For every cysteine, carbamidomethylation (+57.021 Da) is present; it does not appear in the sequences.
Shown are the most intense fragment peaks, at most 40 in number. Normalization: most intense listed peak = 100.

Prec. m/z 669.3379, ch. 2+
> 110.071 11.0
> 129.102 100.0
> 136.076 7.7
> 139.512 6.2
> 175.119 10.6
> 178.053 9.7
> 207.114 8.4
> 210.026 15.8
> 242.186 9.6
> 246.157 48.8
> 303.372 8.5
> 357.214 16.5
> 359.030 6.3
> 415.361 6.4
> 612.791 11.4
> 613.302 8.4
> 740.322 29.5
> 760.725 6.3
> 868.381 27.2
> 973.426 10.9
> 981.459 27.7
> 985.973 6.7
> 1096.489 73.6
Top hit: IKDLQYESDAR (secure)
Modified residues: none
Calculated mass: 1336.6623 Da
Share of listed intensity explained: 56%
Cleavages seen: 7 of 10
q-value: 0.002
Order taken from the database: Y6-D9
Fragment annotation:
ion	m/z
y1	175.119
y2	246.157
y6	740.322
y7	868.381
y8	981.459
y9	1096.489
y10²⁺	612.791
b2	242.186
b3	357.214
imm Y	136.076

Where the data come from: Digestion enzyme: trypsin. Fragmentation was carried out by HCD, with Q Exactive as the instrument.